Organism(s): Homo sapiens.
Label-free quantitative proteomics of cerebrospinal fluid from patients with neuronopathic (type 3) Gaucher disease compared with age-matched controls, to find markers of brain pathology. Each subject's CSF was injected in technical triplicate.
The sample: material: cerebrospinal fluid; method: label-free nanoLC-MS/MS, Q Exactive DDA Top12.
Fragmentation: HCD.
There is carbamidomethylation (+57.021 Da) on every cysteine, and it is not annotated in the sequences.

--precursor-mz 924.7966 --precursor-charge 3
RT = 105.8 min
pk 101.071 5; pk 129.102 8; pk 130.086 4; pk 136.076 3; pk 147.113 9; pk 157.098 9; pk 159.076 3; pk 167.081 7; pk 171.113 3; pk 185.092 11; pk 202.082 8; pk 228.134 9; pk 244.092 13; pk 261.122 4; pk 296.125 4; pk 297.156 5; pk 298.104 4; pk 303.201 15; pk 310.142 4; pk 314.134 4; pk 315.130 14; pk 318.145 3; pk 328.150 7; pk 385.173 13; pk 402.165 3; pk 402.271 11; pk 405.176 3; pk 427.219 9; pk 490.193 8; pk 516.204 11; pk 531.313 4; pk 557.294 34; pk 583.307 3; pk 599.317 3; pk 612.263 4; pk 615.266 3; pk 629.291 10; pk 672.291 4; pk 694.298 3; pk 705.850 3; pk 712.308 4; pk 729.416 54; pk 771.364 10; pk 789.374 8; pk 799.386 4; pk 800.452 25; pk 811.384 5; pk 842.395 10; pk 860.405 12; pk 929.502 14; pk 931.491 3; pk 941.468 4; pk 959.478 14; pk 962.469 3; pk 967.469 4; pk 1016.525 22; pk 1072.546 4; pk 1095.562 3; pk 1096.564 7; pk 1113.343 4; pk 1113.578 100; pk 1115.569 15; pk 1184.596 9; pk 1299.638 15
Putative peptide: GDGPYSLVAVINSAQDAPSEAPTEVGVK at M+1
Conf.: highly likely
Mods: none | Elemental formula: C120H191N31O44 | Source protein: Contactin-1 (CNTN1, Q12860) | Residues: 791-818 | Precursor neutral mass: 2771.368 Da (M+1 peak) | Order taken from the database: G1-Y5, S6-V8, N12-Q15, P22-T23, G26-V27
Marked peaks: 101.071 is immonium Q, 129.102 is y1-H2O, 130.086 is y1-NH3, 136.076 is immonium Y, 147.113 is y1, 157.098 is internal VG, 159.076 is internal SA, 167.081 is internal PS-H2O, 171.113 is internal VA, 185.092 is internal PS, 202.082 is a3, 228.134 is internal IN, 244.092 is internal QD, 261.122 is internal PY, 296.125 is internal PSE-H2O, 303.201 is y3, 310.142 is internal PTE-H2O, 314.134 is internal PSE, 315.130 is internal AQD, 318.145 is internal GPY, 328.150 is internal PTE, 385.173 is internal APSE, 402.271 is y4, 405.176 is internal GPYS, 427.219 is internal PTEV, 490.193 is b5, 531.313 is y5, 557.294 is y11++, 583.307 is internal PTEVGV, 672.291 is b7-H2O, 705.850 is y14-NH3++, 729.416 is y7, 771.364 is b8-H2O, 789.374 is b8, 800.452 is y8, 842.395 is b9-H2O, 860.405 is b9, 929.502 is y9, 931.491 is a10, 941.468 is b10-H2O, 959.478 is b10, 1016.525 is y10, 1072.546 is b11, 1095.562 is y11-H2O, 1096.564 is y11-NH3, 1113.578 is y11, 1184.596 is y12, 1299.638 is y13